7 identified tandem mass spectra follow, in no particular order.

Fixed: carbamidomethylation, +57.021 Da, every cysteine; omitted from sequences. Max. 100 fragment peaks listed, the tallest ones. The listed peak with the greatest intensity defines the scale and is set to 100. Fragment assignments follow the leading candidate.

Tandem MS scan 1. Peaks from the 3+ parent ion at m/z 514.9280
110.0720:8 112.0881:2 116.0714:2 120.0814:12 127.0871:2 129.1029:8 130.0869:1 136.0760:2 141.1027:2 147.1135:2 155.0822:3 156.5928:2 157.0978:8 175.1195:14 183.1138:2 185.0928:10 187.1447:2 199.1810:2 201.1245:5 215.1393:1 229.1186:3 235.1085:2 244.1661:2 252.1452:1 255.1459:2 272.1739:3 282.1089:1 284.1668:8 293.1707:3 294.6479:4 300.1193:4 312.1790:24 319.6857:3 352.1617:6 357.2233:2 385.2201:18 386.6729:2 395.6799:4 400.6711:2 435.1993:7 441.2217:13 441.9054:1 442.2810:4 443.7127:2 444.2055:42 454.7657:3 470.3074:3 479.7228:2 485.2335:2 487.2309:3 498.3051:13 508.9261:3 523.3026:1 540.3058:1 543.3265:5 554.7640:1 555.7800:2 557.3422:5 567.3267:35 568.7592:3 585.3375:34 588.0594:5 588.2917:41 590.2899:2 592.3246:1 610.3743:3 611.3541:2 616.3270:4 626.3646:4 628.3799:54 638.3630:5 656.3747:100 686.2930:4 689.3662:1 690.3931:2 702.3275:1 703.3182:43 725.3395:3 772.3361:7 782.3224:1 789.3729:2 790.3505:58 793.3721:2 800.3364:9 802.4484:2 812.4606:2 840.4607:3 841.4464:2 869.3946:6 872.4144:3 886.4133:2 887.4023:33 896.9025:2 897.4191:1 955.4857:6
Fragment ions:
y1	175.1195
y2	312.1790
y2^2+	156.5928
y3	441.2217
y4	588.2917
y4^2+	294.6479
y5	703.3182
y5^2+	352.1617
y6	790.3505
y6^2+	395.6799
y7	887.4023
y7^2+	444.2055
y8^2+	479.7228
b3	385.2201
b4	498.3051
b5	585.3375
b5^2+	293.1707
b6	656.3747
b8	840.4607
b9	955.4857
y5-NH3	686.2930
y6-H2O	772.3361
y6-H2O^2+	386.6729
y7-H2O	869.3946
y7-H2O^2+	435.1993
b5-H2O	567.3267
b5-H2O^2+	284.1668
b6-H2O	638.3630
b6-H2O^2+	319.6857
a3	357.2233
a4	470.3074
a5	557.3422
a6	628.3799
a8	812.4606
prec-H2O^3+	508.9261
PS-CO internal	157.0978
IS-H2O internal	183.1138
PS internal	185.0928
IS internal	201.1245
VE internal	229.1186
PSN(deam)-H2O internal	282.1089
PSN(deam) internal	300.1193
immonium H	110.0720
immonium R-NH3	112.0881
immonium F	120.0814
Ranked matches:
1) RVEISAPSN(deam)FEHR, almost certain

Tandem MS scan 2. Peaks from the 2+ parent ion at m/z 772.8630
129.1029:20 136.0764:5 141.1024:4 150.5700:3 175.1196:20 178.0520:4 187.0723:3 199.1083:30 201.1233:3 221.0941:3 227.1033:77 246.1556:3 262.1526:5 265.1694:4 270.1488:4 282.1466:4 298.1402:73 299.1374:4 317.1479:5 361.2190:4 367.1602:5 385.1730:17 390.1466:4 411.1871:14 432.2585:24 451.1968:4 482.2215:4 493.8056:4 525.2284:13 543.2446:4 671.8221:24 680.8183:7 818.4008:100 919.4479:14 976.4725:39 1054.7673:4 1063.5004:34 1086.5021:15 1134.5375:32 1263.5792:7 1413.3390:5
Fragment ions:
y1	175.1196
y2	262.1526
y3	361.2190
y4	432.2585
y8	818.4008
y9	919.4479
y10	976.4725
y11	1063.5004
y12	1134.5375
y13	1263.5792
y14^2+	680.8183
b3	282.1466
b4	411.1871
b5	482.2215
y14-H2O^2+	671.8221
DA internal	187.0723
TP internal	199.1083
PE internal	227.1033
APE internal	298.1402
ASGT internal	317.1479
PEAS internal	385.1730
PEASGT internal	543.2446
Ranked matches:
1) (ac)-AAPEASGTPSSDAVSR, almost certain

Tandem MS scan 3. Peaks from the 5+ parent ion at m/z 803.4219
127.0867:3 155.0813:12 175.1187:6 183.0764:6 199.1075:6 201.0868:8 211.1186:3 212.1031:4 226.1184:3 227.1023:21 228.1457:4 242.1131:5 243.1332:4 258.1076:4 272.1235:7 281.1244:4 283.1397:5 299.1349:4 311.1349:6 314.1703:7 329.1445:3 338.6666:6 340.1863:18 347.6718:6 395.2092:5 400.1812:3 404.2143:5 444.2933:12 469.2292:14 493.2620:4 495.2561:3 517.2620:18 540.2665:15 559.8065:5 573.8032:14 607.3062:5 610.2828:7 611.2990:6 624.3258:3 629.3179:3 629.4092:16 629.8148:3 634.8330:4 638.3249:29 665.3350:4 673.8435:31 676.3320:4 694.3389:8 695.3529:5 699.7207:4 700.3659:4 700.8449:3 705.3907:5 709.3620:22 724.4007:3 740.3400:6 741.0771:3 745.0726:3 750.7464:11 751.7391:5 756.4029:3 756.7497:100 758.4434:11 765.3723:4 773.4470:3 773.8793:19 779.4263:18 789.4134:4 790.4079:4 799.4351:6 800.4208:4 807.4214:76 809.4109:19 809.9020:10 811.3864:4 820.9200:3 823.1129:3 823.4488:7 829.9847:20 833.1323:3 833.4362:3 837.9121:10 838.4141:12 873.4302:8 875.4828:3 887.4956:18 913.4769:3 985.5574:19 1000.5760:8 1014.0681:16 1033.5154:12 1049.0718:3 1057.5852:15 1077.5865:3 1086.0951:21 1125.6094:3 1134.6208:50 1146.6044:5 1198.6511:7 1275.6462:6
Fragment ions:
y1	175.1187
y4	444.2933
y6	629.4092
y8	887.4956
y9	1000.5760
y13^2+	773.4470
y14^2+	829.9847
y17^2+	985.5574
y18^2+	1014.0681
y19^2+	1057.5852
y19^3+	705.3907
y20^2+	1086.0951
y20^3+	724.4007
y21^2+	1134.6208
y21^3+	756.7497
y23^2+	1198.6511
y23^3+	799.4351
y24^3+	823.1129
b2	228.1457
b4	493.2620
b5	607.3062
b6	694.3389
b6^2+	347.6718
b7	807.4214
b7^2+	404.2143
b9	1033.5154
b9^2+	517.2620
b10	1146.6044
b10^2+	573.8032
b11	1275.6462
b11^2+	638.3249
b12^2+	673.8435
b13^2+	709.3620
b14^2+	773.8793
b16^2+	837.9121
b17^2+	873.4302
y19-NH3^2+	1049.0718
y20-NH3^2+	1077.5865
y21-H2O^2+	1125.6094
b2-NH3	211.1186
b6-H2O	676.3320
b6-H2O^2+	338.6666
b7-H2O	789.4134
b7-H2O^2+	395.2092
b11-H2O^2+	629.3179
b11-NH3^2+	629.8148
b12-NH3^2+	665.3350
b13-NH3^2+	700.8449
b14-NH3^2+	765.3723
a7	779.4263
PG-CO internal	127.0867
PG internal	155.0813
EA-H2O internal	183.0764
PE-CO internal	199.1075
EA internal	201.0868
GAP internal	226.1184
PE internal	227.1023
PGS internal	242.1131
EL internal	243.1332
EAG internal	258.1076
EAA internal	272.1235
GAPG internal	283.1397
PGSG internal	299.1349
LEA internal	314.1703
AEAG internal	329.1445
LPE internal	340.1863
PELE internal	469.2292
PGSGPV internal	495.2561
PELEA internal	540.2665
PELEAA internal	611.2990
y24^3+ M+1	823.4488
b16^2+ M+1	838.4141
Ranked matches:
1) ARHQNSLPELEAAEAGAPGSGPVDLFRELLEEGKGVIR, almost certain

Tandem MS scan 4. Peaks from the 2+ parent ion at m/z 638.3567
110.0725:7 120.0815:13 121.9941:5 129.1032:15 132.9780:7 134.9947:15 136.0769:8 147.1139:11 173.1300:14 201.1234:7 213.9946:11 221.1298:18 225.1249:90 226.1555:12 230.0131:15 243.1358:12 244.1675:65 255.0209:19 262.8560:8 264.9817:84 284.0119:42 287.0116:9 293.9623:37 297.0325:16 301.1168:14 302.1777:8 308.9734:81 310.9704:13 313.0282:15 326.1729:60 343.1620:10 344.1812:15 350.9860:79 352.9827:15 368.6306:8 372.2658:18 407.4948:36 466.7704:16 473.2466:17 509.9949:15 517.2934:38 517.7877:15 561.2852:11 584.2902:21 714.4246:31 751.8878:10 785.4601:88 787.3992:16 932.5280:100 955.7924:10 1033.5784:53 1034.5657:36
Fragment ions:
y1	147.1139
y2	244.1675
y3	372.2658
y6	714.4246
y7	785.4601
y8	932.5280
y8^2+	466.7704
y9	1033.5784
y9^2+	517.2934
b2	243.1358
b3	344.1812
y1-H2O	129.1032
y2-H2O	226.1555
b2-H2O	225.1249
b3-H2O	326.1729
b4-H2O	473.2466
VT-CO internal	173.1300
VT internal	201.1234
AND internal	301.1168
NDL internal	343.1620
immonium F	120.0815
Ranked matches:
1) (ac)-TVTFANDLKPK, almost certain

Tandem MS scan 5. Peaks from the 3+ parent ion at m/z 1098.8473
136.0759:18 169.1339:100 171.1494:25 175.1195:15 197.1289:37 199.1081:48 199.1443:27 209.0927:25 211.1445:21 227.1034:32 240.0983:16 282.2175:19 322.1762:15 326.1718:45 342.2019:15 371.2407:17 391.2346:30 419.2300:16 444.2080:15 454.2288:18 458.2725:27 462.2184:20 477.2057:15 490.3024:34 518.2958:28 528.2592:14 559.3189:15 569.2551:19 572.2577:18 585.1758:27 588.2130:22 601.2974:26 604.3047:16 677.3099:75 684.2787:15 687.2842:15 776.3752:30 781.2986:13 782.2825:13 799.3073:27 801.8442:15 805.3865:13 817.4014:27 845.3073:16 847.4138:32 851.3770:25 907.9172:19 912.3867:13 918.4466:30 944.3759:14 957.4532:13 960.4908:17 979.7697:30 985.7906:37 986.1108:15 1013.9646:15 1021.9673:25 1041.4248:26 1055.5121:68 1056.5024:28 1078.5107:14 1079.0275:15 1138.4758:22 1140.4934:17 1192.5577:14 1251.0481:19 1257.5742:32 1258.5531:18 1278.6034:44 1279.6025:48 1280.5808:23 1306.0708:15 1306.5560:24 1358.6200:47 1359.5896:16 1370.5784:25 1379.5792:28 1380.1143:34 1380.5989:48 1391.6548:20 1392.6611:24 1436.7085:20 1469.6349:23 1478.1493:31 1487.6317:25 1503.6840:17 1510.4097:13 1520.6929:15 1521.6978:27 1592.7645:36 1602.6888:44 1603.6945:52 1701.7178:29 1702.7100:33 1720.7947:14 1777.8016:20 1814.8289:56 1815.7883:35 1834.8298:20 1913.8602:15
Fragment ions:
y1	175.1195
y3	371.2407
y4	458.2725
y5	559.3189
y7	817.4014
y8	918.4466
y9	1055.5121
y9^2+	528.2592
y11	1257.5742
y12	1358.6200
y13	1487.6317
y14	1602.6888
y14^2+	801.8442
y15^2+	851.3770
y16	1814.8289
y16^2+	907.9172
y17^2+	957.4532
y18^2+	1021.9673
y19^2+	1078.5107
y22^2+	1251.0481
b2	227.1034
b10	1138.4758
b12	1380.5989
b14	1592.7645
y13-H2O	1469.6349
y23-H2O^2+	1306.0708
y23-NH3^2+	1306.5560
b2-H2O	209.0927
b3-H2O	322.1762
b4-H2O	419.2300
b5-H2O	518.2958
b7-NH3	776.3752
b24-NH3^2+	1359.5896
a2	199.1081
PVE internal	326.1718
IEV internal	342.2019
PVEQ internal	454.2288
PVEQD internal	569.2551
PVEQDD internal	684.2787
y14 M+1	1603.6945
Ranked matches:
1) EPLPVEQDDDIEVIVDETSDHTEETSPVR picked at isotope +1, highly likely

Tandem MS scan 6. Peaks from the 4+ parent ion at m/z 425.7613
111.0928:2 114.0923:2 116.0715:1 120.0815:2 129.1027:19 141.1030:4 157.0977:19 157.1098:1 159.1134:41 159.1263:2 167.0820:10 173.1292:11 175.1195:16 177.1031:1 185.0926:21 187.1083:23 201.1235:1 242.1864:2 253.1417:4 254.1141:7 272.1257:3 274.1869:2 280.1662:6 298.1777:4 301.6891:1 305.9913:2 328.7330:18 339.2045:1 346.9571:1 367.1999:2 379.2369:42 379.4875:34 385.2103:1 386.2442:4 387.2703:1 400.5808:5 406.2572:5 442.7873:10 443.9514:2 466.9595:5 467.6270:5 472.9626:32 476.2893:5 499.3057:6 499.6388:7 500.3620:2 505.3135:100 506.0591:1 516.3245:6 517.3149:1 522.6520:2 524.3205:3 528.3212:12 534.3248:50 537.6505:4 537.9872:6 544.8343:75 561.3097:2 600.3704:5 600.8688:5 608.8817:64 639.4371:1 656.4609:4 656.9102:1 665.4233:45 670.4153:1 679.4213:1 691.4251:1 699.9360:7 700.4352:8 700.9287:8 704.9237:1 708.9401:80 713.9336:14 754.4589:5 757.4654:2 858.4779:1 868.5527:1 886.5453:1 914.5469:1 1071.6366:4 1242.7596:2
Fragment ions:
y1	175.1195
y2	274.1869
y3	387.2703
y4	500.3620
y5	656.4609
y5^2+	328.7330
y6^2+	386.2442
y7^2+	442.7873
y8^2+	516.3245
y9^2+	544.8343
y10^2+	608.8817
y10^3+	406.2572
y11^2+	665.4233
y11^3+	443.9514
y12^2+	708.9401
y12^3+	472.9626
y13^2+	757.4654
y13^3+	505.3135
y13^4+	379.2369
y14^3+	534.3248
b2	187.1083
b13^2+	713.9336
b13^3+	476.2893
y1-H2O	157.1098
y5-NH3	639.4371
y6-NH3	754.4589
y9-NH3	1071.6366
y10-NH3^2+	600.3704
y11-NH3^2+	656.9102
y12-H2O^2+	699.9360
b6-NH3^2+	298.1777
b13-H2O^2+	704.9237
a2	159.1134
SP-CO internal	157.0977
SP-H2O internal	167.0820
SL-CO internal	173.1292
SP internal	185.0926
SL internal	201.1235
LK internal	242.1864
SPS-H2O internal	254.1141
SPS internal	272.1257
SPSL internal	385.2103
immonium F	120.0815
y13^4+ M+1	379.4875
y10-NH3^2+ M+1	600.8688
y12-H2O^2+ M+1	700.4352
Ranked matches:
1) VSPSLKGFLDRLLVR, almost certain

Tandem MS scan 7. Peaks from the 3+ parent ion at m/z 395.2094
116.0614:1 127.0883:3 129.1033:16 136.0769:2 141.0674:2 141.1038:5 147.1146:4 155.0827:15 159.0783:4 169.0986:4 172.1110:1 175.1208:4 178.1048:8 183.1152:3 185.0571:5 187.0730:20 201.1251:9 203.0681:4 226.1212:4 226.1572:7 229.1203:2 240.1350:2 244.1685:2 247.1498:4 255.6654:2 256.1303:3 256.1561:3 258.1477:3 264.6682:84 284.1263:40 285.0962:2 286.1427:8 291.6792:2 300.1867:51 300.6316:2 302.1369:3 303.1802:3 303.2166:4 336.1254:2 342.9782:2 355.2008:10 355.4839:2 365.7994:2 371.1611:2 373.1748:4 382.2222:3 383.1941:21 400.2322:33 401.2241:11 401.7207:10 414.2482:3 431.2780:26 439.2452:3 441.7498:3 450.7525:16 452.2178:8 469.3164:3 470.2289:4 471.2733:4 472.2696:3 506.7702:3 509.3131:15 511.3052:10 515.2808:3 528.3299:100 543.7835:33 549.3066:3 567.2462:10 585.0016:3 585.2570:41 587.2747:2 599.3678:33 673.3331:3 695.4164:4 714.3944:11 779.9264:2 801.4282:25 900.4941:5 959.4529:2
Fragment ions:
y1	147.1146
y2	303.2166
y3	431.2780
y4	528.3299
y4^2+	264.6682
y5	599.3678
y5^2+	300.1867
y6	714.3944
y7	801.4282
y8	900.4941
y8^2+	450.7525
y10^2+	543.7835
b2	155.0827
b3	284.1263
b4	383.1941
b5	470.2289
b6	585.2570
y1-H2O	129.1033
y3-NH3	414.2482
y4-NH3	511.3052
y4-NH3^2+	256.1561
y8-H2O^2+	441.7498
b5-H2O	452.2178
b6-H2O	567.2462
a2	127.0883
a3	256.1303
a4	355.2008
AP-CO internal	141.1038
GE-CO internal	159.0783
AP internal	169.0986
SD-H2O internal	185.0571
GE internal	187.0730
EV-CO internal	201.1251
SD internal	203.0681
PQ internal	226.1212
EV internal	229.1203
GEV internal	286.1427
VSD internal	302.1369
SDAP internal	371.1611
GEVS internal	373.1748
PQR internal	382.2222
Ranked matches:
1) PGEVSDAPQRK, almost certain

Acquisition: Species sampled: Homo sapiens. Proteolytic enzyme: trypsin. Fragmentation type: HCD.